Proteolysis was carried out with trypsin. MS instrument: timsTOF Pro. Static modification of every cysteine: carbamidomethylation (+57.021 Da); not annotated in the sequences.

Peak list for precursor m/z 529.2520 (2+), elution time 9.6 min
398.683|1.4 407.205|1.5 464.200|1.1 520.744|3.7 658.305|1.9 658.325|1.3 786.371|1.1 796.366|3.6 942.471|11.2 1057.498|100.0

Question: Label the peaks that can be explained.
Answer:
  658.325 y5
  786.371 y6 +Q
  942.471 y7 +R
  407.205 b6++
  796.366 b6-NH3
  398.683 b6-NH3++
  520.744 p-NH3++
  1057.498 p

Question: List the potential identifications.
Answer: DRQEQRPE, probability 0.99

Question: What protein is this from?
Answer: 30S ribosomal protein S1 (CCNA_03702, A0A0H3CCW5), residues 497 to 504.